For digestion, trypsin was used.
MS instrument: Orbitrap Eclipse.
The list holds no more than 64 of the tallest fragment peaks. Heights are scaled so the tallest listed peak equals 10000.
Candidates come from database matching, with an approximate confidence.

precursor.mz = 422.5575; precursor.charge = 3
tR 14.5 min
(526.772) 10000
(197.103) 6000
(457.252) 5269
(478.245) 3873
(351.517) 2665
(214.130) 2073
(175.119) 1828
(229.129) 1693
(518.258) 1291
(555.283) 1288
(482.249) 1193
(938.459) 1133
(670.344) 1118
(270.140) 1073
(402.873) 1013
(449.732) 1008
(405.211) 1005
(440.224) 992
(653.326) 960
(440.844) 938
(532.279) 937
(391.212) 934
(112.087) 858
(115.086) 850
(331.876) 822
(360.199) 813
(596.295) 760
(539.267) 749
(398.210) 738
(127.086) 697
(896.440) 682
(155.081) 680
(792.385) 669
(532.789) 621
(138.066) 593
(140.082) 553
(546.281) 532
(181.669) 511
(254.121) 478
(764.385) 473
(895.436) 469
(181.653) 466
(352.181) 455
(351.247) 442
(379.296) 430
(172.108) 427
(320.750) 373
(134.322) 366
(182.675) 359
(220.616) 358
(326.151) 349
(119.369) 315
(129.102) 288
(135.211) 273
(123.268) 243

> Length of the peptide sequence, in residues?
A total of 14 residues.

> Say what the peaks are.
- 175.119: y1 +R
- 360.199: y3 +GQ
- 457.252: y4 +P
- 229.129: y4++
- 449.732: y10++
- 478.245: y11++ +G
- 526.772: y12++ +P
- 351.517: y12+++
- 214.130: b2 +GR
- 482.249: b6
- 539.267: b7 +G
- 270.140: b7++
- 596.295: b8 +G
- 405.211: b10++ +GR
- 546.281: b13++ +PGQ
- 440.224: y4-NH3
- 220.616: y4-NH3++
- 938.459: y11-NH3
- 518.258: y12-NH3++
- 197.103: b2-NH3
- 792.385: b10-NH3
- 127.086: internal PG-CO
- 155.081: internal PG
- 112.087: immonium R-NH3

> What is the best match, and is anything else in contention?
GRPGGGGGGRPGQR 99%